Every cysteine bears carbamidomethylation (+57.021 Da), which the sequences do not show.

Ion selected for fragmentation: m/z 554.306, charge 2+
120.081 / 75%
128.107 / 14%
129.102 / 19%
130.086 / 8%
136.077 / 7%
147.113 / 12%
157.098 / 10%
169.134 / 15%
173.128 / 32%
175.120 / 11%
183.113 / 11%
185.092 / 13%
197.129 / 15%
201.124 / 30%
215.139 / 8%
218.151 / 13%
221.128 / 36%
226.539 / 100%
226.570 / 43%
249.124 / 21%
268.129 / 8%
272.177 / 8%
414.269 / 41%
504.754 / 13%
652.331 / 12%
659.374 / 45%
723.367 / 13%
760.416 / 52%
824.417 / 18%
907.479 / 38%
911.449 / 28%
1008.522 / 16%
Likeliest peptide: VTFTGSTPVAK [99%]
Mods: none
Share of listed intensity explained: 57%
Backbone bonds with an ion: 7 of 10
Matched peaks: 120.081 imm(F), 129.102 y1-H2O, 130.086 y1-NH3, 147.113 y1, 173.128 a2, 183.113 b2-H2O, 201.124 b2, 218.151 y2, 221.128 int(TF-CO), 249.124 int(TF), 414.269 y4, 659.374 y7, 760.416 y8, 907.479 y9, 1008.522 y10
Probably co-isolated: VPSTAAADFTK (2+, m/z 554.29): 197.129 b2, 652.331 y6, 723.367 y7, 824.417 y8, 911.449 y9

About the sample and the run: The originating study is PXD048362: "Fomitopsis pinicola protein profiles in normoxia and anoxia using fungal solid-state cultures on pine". The sample comes from Fomitopsis pinicola. The peptides come from proteins digested with trypsin. The instrument was Orbitrap Exploris 480.